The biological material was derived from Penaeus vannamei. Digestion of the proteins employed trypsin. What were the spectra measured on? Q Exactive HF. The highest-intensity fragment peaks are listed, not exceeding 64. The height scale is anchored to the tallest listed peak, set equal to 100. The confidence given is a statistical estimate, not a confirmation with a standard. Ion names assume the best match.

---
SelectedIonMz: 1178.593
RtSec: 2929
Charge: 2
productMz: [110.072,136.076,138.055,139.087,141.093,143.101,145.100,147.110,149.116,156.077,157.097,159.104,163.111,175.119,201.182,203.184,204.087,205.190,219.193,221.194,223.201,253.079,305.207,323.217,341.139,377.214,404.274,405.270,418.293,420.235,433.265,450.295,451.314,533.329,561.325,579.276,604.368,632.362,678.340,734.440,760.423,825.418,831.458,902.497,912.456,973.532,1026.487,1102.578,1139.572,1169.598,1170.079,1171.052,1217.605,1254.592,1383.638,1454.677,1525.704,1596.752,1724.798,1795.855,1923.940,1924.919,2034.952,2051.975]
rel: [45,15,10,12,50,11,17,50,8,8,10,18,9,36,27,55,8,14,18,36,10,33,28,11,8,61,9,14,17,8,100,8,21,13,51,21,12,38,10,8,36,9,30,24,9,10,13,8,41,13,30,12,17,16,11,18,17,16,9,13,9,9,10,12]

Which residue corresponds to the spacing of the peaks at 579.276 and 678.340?
Subtraction gives 99.064, which matches the residue mass of valine (V) (99.068).

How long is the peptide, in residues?
19 residues in total.

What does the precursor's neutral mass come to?
Computed: 2355.171 Da. Method: (m/z − 1.00728) × 2.

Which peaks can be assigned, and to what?
* 433.265 = b1
* 377.214 = y3
* 561.325 = b2
* 1139.572 = y10
* 632.362 = b3
* 760.423 = b4
* 175.119 = y1
* 831.458 = b5
* 1170.079 = precursor-17(2+)
* 902.497 = b6
* 579.276 = y5
* 1454.677 = y13
* 1217.605 = b9
* 1525.704 = y14
* 1254.592 = y11
* 1596.752 = y15
* 405.270 = a1
* 533.329 = a2
* 1169.598 = precursor-18(2+)
* 1026.487 = y9
* 1795.855 = y17
* 604.368 = a3
* 1383.638 = y12
* 678.340 = y6
* 973.532 = b7
* 912.456 = y8
* 1724.798 = y16
* 825.418 = y7
* 1923.940 = y18
* 1102.578 = b8

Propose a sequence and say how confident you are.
{"(+304.21)-QQAQAAAEDINSFVSDTTR": "99%"}

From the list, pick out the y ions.
y1, y3, y5, y6, y7, y8, y9, y10, y11, y12, y13, y14, y15, y16, y17 and y18.